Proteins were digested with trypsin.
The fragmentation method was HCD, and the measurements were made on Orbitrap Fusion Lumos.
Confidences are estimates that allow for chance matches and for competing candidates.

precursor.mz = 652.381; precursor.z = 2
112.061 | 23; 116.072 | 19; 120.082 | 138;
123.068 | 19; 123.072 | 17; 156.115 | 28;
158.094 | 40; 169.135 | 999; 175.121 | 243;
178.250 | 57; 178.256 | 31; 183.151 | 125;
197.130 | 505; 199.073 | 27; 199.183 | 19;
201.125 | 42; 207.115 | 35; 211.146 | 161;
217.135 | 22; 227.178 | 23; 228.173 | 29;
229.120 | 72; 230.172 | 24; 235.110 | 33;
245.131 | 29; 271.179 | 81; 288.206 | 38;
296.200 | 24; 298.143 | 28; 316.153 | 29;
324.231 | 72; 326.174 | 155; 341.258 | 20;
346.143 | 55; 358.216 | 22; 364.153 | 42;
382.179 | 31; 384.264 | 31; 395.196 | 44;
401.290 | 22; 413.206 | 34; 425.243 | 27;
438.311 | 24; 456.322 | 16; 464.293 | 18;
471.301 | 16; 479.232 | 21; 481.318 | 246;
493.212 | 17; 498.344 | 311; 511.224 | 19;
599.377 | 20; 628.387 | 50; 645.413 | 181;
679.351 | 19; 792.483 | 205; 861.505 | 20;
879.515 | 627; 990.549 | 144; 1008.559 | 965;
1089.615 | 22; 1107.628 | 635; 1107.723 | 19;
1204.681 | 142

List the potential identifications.
* VPVESFFPLLR, 99%

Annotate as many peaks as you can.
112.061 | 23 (unassigned); 116.072 | 19 (unassigned); 120.082 | 138 (imm F);
123.068 | 19 (unassigned); 123.072 | 17 (unassigned); 156.115 | 28 (unassigned);
158.094 | 40 (y(1)-NH3); 169.135 | 999 (a(2)); 175.121 | 243 (y(1));
178.250 | 57 (unassigned); 178.256 | 31 (unassigned); 183.151 | 125 (internal PL-CO);
197.130 | 505 (b(2)); 199.073 | 27 (unassigned); 199.183 | 19 (internal LL-CO);
201.125 | 42 (internal VE-CO); 207.115 | 35 (internal SF-CO); 211.146 | 161 (internal PL);
217.135 | 22 (internal FP-CO); 227.178 | 23 (internal LL); 228.173 | 29 (unassigned);
229.120 | 72 (internal VE); 230.172 | 24 (unassigned); 235.110 | 33 (internal SF);
245.131 | 29 (internal FP); 271.179 | 81 (y(2)-NH3); 288.206 | 38 (y(2));
296.200 | 24 (b(3)); 298.143 | 28 (internal VES-H2O); 316.153 | 29 (internal VES);
324.231 | 72 (internal PLL); 326.174 | 155 (internal PVE); 341.258 | 20 (unassigned);
346.143 | 55 (internal ESF-H2O); 358.216 | 22 (internal FPL); 364.153 | 42 (internal ESF);
382.179 | 31 (internal SFF); 384.264 | 31 (y(3)-NH3); 395.196 | 44 (unassigned);
401.290 | 22 (y(3)); 413.206 | 34 (internal PVES); 425.243 | 27 (b(4));
438.311 | 24 (unassigned); 456.322 | 16 (unassigned); 464.293 | 18 (unassigned);
471.301 | 16 (internal FPLL); 479.232 | 21 (internal SFFP); 481.318 | 246 (y(4)-NH3);
493.212 | 17 (unassigned); 498.344 | 311 (y(4)); 511.224 | 19 (internal ESFF);
599.377 | 20 (unassigned); 628.387 | 50 (y(5)-NH3); 645.413 | 181 (y(5));
679.351 | 19 (unassigned); 792.483 | 205 (y(6)); 861.505 | 20 (y(7)-H2O);
879.515 | 627 (y(7)); 990.549 | 144 (y(8)-H2O); 1008.559 | 965 (y(8));
1089.615 | 22 (y(9)-H2O); 1107.628 | 635 (y(9)); 1107.723 | 19 (unassigned);
1204.681 | 142 (y(10))

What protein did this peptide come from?
4Fe-4S ferredoxin (Dhaf_0249, B8G0P8), residues 366 to 376.

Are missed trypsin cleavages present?
None were missed.

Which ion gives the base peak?
Ion: a(2). m/z: 169.135. Corresponds to the first 2 residues (VP), charge 1+, minus CO.

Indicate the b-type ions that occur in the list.
b2, b3 and b4.